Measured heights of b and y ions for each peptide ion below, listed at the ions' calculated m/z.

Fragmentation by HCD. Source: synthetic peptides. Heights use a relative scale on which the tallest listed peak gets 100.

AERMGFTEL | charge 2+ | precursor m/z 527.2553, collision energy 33
[
132.102 | 70% "y1",
201.087 | 7% "b2",
261.145 | 6% "y2",
346.663 | 3% "b6++",
357.188 | 18% "b3",
397.187 | 11% "b7++",
461.708 | 4% "b8++",
488.229 | 7% "b4",
545.250 | 20% "b5",
692.318 | 61% "b6",
793.366 | 65% "b7",
853.424 | 9% "y7",
922.409 | 100% "b8"
]

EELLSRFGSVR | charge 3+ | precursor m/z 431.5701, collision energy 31
[
175.119 | 11% "y1",
259.092 | 6% "b2",
361.209 | 9% "y6++",
404.725 | 96% "y7++",
418.241 | 5% "y4",
461.267 | 100% "y8++",
517.809 | 64% "y9++",
565.309 | 10% "y5",
582.330 | 12% "y10++"
]

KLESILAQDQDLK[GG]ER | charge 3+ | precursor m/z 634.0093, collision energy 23
[
175.119 | 19% "y1",
242.186 | 8% "b2",
273.653 | 2% "y3++",
304.162 | 42% "y2",
330.195 | 20% "y4++",
342.718 | 11% "b6++",
371.229 | 14% "b3",
378.237 | 26% "b7++",
387.709 | 8% "y5++",
442.266 | 10% "b8++",
451.738 | 24% "y6++",
458.261 | 5% "b4",
499.779 | 13% "b9++",
509.252 | 35% "y7++",
546.299 | 73% "y3",
563.809 | 8% "b10++",
571.345 | 65% "b5",
573.281 | 32% "y8++",
608.799 | 46% "y9++",
621.322 | 28% "b11++",
659.383 | 54% "y4",
665.341 | 30% "y10++",
677.864 | 5% "b12++",
684.429 | 100% "b6",
721.884 | 6% "y11++",
755.466 | 74% "b7",
765.400 | 13% "y12++",
774.410 | 85% "y5",
798.933 | 13% "b13++",
829.921 | 22% "y13++",
863.455 | 10% "b14++",
883.525 | 30% "b8",
886.463 | 32% "y14++",
902.469 | 34% "y6",
998.552 | 27% "b9",
1017.496 | 56% "y7",
1126.610 | 4% "b10",
1145.555 | 11% "y8",
1216.592 | 8% "y9",
1241.637 | 12% "b11",
1354.721 | 4% "b12"
]

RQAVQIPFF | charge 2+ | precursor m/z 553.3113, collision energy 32
[
166.086 | 22% "y1",
228.140 | 2% "b4++",
292.169 | 10% "b5++",
313.155 | 23% "y2",
348.711 | 3% "b6++",
356.204 | 2% "b3",
397.238 | 1% "b7++",
410.207 | 38% "y3",
455.272 | 10% "b4",
523.292 | 2% "y4",
583.331 | 56% "b5",
696.415 | 100% "b6",
940.536 | 12% "b8"
]

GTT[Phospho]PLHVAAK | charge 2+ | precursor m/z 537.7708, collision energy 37
[
147.113 | 27% "y1",
159.076 | 1% "b2",
218.150 | 20% "y2",
263.161 | 3% "y5++",
289.187 | 26% "y3",
319.703 | 2% "y6++",
368.229 | 26% "y7++",
388.255 | 21% "y4",
525.314 | 36% "y5",
638.398 | 18% "y6",
735.451 | 100% "y7"
]

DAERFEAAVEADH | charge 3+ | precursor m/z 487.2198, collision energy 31
[
156.077 | 100% "y1",
187.071 | 15% "b2",
271.104 | 30% "y2",
285.630 | 14% "y5++",
316.114 | 3% "b3",
321.148 | 1% "y6++",
342.141 | 36% "y3",
374.667 | 7% "b6++",
410.185 | 11% "b7++",
445.704 | 3% "b8++",
471.183 | 70% "y4",
570.252 | 47% "y5",
572.773 | 6% "y10++",
619.283 | 12% "b5",
637.294 | 29% "y11++",
641.289 | 20% "y6",
672.813 | 4% "y12++",
712.326 | 11% "y7",
748.326 | 43% "b6",
819.363 | 51% "b7",
890.400 | 53% "b8",
989.469 | 5% "b9",
1118.511 | 5% "b10"
]

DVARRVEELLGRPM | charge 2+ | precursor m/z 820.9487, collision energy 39
[
150.058 | 4% "y1",
215.103 | 13% "b2",
247.111 | 82% "y2",
286.140 | 6% "b3",
403.212 | 7% "y3",
413.730 | 4% "b7++",
442.241 | 20% "b4",
460.234 | 13% "y4",
478.251 | 12% "b8++",
534.793 | 7% "b9++",
573.318 | 9% "y5",
591.336 | 5% "b10++",
598.342 | 6% "b5",
600.332 | 12% "y10++",
678.382 | 8% "y11++",
686.402 | 28% "y6",
697.410 | 4% "b6",
697.897 | 46% "b12++",
713.901 | 8% "y12++",
746.423 | 9% "b13++",
763.435 | 100% "y13++",
815.444 | 24% "y7",
826.453 | 8% "b7",
944.487 | 11% "y8",
955.496 | 6% "b8",
1043.555 | 20% "y9",
1068.580 | 2% "b9",
1181.664 | 3% "b10",
1199.656 | 8% "y10",
1238.685 | 7% "b11"
]

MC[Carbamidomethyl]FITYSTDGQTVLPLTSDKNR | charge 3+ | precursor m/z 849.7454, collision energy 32
[
175.119 | 5% "y1",
289.162 | 3% "y2",
292.078 | 38% "b2",
417.257 | 11% "y3",
439.147 | 28% "b3",
465.754 | 9% "y8++",
532.284 | 3% "y4",
552.231 | 4% "b4",
619.316 | 10% "y5",
653.279 | 4% "b5",
714.894 | 3% "y13++",
720.363 | 11% "y6",
833.448 | 3% "y7",
866.447 | 6% "y16++",
930.500 | 100% "y8",
947.979 | 5% "y17++",
998.503 | 8% "y18++",
1043.584 | 37% "y9",
1055.045 | 3% "y19++",
1128.579 | 4% "y20++",
1142.653 | 15% "y10",
1243.700 | 17% "y11",
1371.759 | 2% "y12",
1428.781 | 6% "y13",
1543.807 | 3% "y14",
1644.855 | 2% "y15"
]

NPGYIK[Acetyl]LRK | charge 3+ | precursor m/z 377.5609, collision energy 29
[
147.113 | 12% "y1",
208.653 | 2% "y3++",
212.103 | 4% "b2",
293.705 | 100% "y4++",
303.214 | 14% "y2",
350.247 | 49% "y5++",
416.298 | 40% "y3",
431.779 | 35% "y6++",
460.290 | 62% "y7++",
508.816 | 31% "y8++",
586.404 | 51% "y4",
699.488 | 35% "y5",
862.551 | 5% "y6",
919.572 | 21% "y7"
]

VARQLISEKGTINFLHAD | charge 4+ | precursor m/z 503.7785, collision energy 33
[
134.045 | 9% "y1",
171.113 | 6% "b2",
205.082 | 7% "y2",
228.140 | 9% "b4++",
284.682 | 13% "b5++",
301.650 | 5% "y5++",
341.224 | 2% "b6++",
342.141 | 63% "y3",
384.740 | 1% "b7++",
455.225 | 16% "y4",
455.272 | 25% "b4",
513.309 | 2% "b9++",
541.819 | 5% "b10++",
558.296 | 17% "y10++",
568.357 | 100% "b5",
592.343 | 20% "b11++",
602.293 | 22% "y5",
614.667 | 3% "y16+++",
622.817 | 4% "y11++",
638.346 | 12% "y17+++",
648.885 | 3% "b12++",
666.333 | 32% "y12++",
681.441 | 21% "b6",
705.907 | 4% "b13++",
716.336 | 18% "y6",
722.875 | 5% "y13++",
768.473 | 4% "b7",
829.420 | 4% "y7",
897.515 | 7% "b8",
930.468 | 3% "y8",
987.489 | 13% "y9",
1082.632 | 1% "b10",
1115.584 | 3% "y10"
]

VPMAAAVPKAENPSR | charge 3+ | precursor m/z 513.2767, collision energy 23
[
197.128 | 22% "b2",
359.204 | 4% "y3",
399.206 | 9% "b4",
449.741 | 26% "y8++",
499.275 | 9% "y9++",
534.793 | 17% "y10++",
541.280 | 13% "b6",
570.312 | 39% "y11++",
605.831 | 74% "y12++",
640.349 | 4% "b7",
671.351 | 100% "y13++",
673.326 | 9% "y6",
719.877 | 61% "y14++",
898.474 | 17% "y8"
]

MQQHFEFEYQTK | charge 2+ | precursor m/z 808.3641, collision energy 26
[
147.113 | 18% "y1",
248.160 | 66% "y2",
260.106 | 65% "b2",
376.219 | 21% "y3",
388.165 | 43% "b3",
525.224 | 47% "b4",
539.227 | 4% "b8++",
539.282 | 44% "y4",
614.785 | 42% "y9++",
620.758 | 7% "b9++",
668.325 | 22% "y5",
672.292 | 40% "b5",
678.815 | 47% "y10++",
684.788 | 9% "b10++",
735.311 | 14% "b11++",
742.844 | 20% "y11++",
801.335 | 36% "b6",
815.393 | 38% "y6",
944.436 | 58% "y7",
948.403 | 21% "b7",
1077.446 | 58% "b8",
1091.504 | 96% "y8",
1228.563 | 100% "y9",
1240.509 | 33% "b9",
1356.622 | 42% "y10",
1368.568 | 35% "b10",
1469.615 | 10% "b11",
1484.680 | 3% "y11"
]

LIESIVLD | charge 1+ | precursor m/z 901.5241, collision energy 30
[
227.175 | 97% "b2",
247.129 | 15% "y2",
356.218 | 56% "b3",
443.250 | 100% "b4",
556.334 | 41% "b5",
655.403 | 20% "b6"
]

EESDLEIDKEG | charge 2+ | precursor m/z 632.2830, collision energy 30
[
205.082 | 9% "y2",
259.092 | 57% "b2",
333.177 | 60% "y3",
346.124 | 4% "b3",
402.211 | 6% "y7++",
448.204 | 100% "y4",
461.151 | 12% "b4",
503.240 | 1% "y9++",
561.288 | 97% "y5",
574.235 | 10% "b5",
690.330 | 82% "y6",
703.278 | 9% "b6",
803.415 | 31% "y7",
816.362 | 1% "b7",
918.441 | 18% "y8",
1005.474 | 54% "y9",
1134.516 | 3% "y10"
]